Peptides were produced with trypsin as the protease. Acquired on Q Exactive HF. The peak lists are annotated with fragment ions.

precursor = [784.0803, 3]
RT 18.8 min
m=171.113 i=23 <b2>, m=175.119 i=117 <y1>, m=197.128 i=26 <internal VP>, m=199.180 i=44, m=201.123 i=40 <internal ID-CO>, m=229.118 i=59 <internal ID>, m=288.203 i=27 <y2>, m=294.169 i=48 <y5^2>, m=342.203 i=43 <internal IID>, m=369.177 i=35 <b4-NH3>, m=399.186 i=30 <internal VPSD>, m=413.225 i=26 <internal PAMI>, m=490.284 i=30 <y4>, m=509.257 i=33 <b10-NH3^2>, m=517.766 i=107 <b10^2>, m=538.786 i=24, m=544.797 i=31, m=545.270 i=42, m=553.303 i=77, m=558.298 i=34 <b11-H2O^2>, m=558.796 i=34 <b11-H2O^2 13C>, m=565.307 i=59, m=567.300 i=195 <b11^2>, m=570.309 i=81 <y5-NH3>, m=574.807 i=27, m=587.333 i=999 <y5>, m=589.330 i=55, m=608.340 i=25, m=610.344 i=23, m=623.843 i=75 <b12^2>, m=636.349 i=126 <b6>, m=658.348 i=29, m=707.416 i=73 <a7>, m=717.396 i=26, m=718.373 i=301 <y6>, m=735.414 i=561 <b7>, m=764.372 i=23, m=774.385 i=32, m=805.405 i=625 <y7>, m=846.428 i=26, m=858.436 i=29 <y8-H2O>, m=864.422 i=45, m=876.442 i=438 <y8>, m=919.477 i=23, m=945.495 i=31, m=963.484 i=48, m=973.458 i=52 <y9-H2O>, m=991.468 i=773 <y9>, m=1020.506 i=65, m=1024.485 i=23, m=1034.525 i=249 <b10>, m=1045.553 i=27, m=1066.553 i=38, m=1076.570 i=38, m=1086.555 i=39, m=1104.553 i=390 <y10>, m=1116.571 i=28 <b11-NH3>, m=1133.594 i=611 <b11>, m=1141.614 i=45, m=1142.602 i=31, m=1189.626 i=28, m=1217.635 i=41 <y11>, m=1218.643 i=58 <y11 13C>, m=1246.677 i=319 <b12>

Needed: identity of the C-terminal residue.
Arginine, R.

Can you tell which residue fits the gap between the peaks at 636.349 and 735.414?
A residue mass of 99.068, that of valine (V), matches the observed gap of 99.065.

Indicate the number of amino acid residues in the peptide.
It contains 22 residues.

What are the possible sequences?
GITNLHVPSDVIIDASMPAMIR
Confidence: 0.99

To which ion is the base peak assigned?
The peak at m/z 587.333 is assigned to y5, which represents the last 5 residues (PAMIR), charge 1+.

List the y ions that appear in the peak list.
y1, y2, y4, y5, y6, y7, y8, y9, y10 and y11.

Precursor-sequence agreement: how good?
Theoretical m/z = 784.0801, thus error = +0.3 ppm.

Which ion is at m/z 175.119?
The identity of the m/z 175.119 peak is y1: the last residue (R), charge 1+.